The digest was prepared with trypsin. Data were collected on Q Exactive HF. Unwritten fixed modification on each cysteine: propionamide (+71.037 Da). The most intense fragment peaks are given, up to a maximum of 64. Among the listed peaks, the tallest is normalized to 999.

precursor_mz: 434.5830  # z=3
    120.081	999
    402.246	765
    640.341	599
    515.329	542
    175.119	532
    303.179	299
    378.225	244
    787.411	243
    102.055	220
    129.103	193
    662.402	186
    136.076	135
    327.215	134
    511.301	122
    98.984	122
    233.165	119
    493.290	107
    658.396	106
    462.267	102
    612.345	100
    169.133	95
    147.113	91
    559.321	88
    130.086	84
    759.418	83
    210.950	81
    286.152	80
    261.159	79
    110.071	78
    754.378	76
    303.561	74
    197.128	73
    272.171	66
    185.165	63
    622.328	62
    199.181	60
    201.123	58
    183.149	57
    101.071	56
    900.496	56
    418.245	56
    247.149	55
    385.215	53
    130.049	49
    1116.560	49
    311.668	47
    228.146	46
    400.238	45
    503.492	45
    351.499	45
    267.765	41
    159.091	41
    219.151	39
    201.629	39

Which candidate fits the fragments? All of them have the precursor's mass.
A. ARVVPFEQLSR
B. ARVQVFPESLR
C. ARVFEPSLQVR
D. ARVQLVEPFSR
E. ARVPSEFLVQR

E; ARVPSEFLVQR.

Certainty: 0.99
Peaks accounted for: F immonium = 120.081, y3 = 402.246, b6 = 640.341, y4 = 515.329, y1 = 175.119, y2 = 303.179, b7 = 787.411, E immonium = 102.055, y5 = 662.402, b3 = 327.215, b5 = 511.301, int FL-CO = 233.165, b5-H2O = 493.290, a6 = 612.345, int VP-CO = 169.133, a7 = 759.418, y2-NH3 = 286.152, int FL = 261.159, int VP = 197.128, b6-H2O = 622.328, Q immonium = 101.071, b8 = 900.496, b5-H2O^2 = 247.149, y3-NH3 = 385.215, b6-H2O^2 = 311.668, b2 = 228.146, y3^2 = 201.629